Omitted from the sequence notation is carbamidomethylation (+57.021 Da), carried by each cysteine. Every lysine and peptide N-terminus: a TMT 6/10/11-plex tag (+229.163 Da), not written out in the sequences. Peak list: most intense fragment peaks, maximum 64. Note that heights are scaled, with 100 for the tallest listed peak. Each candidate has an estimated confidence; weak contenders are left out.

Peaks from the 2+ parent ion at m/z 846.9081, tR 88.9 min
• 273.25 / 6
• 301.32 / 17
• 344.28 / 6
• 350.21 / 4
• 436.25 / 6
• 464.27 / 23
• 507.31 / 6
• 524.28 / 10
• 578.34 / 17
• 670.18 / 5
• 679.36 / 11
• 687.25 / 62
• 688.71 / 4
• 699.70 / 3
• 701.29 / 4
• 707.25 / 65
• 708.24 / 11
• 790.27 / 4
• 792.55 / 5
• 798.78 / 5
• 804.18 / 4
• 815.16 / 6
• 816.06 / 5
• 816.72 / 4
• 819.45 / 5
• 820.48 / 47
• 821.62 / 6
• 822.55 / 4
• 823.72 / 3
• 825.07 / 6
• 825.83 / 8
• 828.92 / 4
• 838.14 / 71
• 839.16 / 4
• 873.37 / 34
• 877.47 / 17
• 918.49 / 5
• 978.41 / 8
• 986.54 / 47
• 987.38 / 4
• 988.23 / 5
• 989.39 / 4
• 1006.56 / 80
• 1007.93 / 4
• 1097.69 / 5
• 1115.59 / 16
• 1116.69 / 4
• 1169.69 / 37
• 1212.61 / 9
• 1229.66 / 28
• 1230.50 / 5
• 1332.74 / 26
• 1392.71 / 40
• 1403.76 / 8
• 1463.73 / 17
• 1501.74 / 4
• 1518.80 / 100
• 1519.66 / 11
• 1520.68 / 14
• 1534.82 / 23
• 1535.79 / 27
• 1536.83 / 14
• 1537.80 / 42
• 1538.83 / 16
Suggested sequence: AYNEIGEYYADR
Match probability: 99%
Not ruled out: none in contention
Modified residues: only the fixed ones; Elemental formula: C73[13C]4H110N17[15N]O25; Calculated mass: 1691.7994 Da; Mass error: +1.3 ppm; Matched intensity: 76%; Backbone bonds with an ion: 11 of 11; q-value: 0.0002; Taxon: Paratrimastix pyriformis; Neutral mass: 1691.802 Da; Order not shown by the fragments: none
Peak annotations: b1 301.32; y3-NH3 344.28; a2 436.25; b2 464.27; y4-NH3 507.31; y4 524.28; b3 578.34; a4 679.36; y5 687.25; b4 707.25; b4 13C 708.24; a5 792.55; b5 820.48; b5 13C 821.62; precursor-H2O++ 838.14; y7 873.37; b6 877.47; y8 986.54; y8 13C 987.38; b7 1006.56; y9-H2O 1097.69; y9 1115.59; y9 13C 1116.69; b8 1169.69; y10-NH3 1212.61; y10 1229.66; y10 13C 1230.50; b9 1332.74; y11 1392.71; b10 1403.76; b11-NH3 1501.74; b11 1518.80; b11 13C 1519.66

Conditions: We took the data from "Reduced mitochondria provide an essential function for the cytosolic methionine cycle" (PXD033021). Material from Paratrimastix pyriformis was analysed. The sample: material: cells; tmt channels: differential centrifugation subcellular fractions (LOPIT). The enzyme used for digestion was trypsin. Setup: Orbitrap Fusion, CID. MS2 resolution: low (0.5 m/z tolerance).